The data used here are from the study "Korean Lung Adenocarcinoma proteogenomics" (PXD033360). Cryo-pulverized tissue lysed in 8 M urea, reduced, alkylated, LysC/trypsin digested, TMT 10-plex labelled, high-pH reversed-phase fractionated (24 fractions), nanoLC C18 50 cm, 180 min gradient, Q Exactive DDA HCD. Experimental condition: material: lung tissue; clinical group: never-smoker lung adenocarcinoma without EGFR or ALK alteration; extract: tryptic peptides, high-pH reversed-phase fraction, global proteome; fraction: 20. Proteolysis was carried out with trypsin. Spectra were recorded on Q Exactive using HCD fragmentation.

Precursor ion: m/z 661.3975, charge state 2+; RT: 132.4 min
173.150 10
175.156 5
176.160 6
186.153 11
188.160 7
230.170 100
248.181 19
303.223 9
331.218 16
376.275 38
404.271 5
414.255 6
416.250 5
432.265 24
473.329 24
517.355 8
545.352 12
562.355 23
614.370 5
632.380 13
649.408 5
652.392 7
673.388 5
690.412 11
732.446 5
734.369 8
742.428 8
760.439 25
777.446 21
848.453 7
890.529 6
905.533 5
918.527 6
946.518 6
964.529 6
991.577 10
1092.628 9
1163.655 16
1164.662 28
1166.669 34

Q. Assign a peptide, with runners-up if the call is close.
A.
#1 (tmt)-TTLSQWK(tmt)	very strong

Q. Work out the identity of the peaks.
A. 376.275 = y1, 562.355 = y2, 690.412 = y3, 777.446 = y4, 890.529 = y5, 991.577 = y6, 331.218 = b1, 432.265 = b2, 545.352 = b3, 632.380 = b4, 760.439 = b5, 946.518 = b6, 673.388 = y3-NH3, 414.255 = b2-H2O, 614.370 = b4-H2O, 742.428 = b5-H2O, 303.223 = a1, 404.271 = a2, 517.355 = a3, 732.446 = a5, 918.527 = a6, 652.392 = parent-H2O++, 230.170 = whole tag

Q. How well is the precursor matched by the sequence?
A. Compared with the calculated m/z (661.3976), the error amounts to -0.2 ppm.

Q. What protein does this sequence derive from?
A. Chordin-like protein 1 (CHRDL1, Q9BU40), residues 411 to 417.

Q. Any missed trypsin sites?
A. The peptide contains none.

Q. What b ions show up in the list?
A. b1, b2, b3, b4, b5 and b6.